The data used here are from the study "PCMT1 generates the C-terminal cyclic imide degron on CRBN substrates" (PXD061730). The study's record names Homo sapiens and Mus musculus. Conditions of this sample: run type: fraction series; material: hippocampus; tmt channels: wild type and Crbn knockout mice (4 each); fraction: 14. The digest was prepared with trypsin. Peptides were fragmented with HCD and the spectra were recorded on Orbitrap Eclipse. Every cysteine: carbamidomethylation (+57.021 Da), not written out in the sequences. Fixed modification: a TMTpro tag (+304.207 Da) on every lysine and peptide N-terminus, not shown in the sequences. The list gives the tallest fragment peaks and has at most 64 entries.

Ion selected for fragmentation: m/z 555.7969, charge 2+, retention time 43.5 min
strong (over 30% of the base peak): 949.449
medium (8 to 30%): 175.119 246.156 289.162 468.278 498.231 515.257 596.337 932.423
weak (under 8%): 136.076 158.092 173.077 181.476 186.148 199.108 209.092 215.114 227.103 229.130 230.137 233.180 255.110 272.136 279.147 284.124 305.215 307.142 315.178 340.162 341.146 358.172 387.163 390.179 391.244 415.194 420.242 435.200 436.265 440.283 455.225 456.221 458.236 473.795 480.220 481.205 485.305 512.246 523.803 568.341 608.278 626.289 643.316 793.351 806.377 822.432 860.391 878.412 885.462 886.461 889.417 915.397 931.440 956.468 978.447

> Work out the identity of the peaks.
y1 175.119 | y3 289.162 | y5 515.257 | y6 643.316 | b1 468.278 | b2 596.337 | b4 822.432 | y1-NH3 158.092 | y2-NH3 215.114 | y3-NH3 272.136 | y5-NH3 498.231 | y6-NH3 626.289 | a1 440.283 | a2 568.341 | internal PEG 284.124 | internal PEGG 341.146 | imm Y 136.076 | whole tag 305.215

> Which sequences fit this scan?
{"YQPEGGR": "95%"}

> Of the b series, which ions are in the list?
b1, b2 and b4.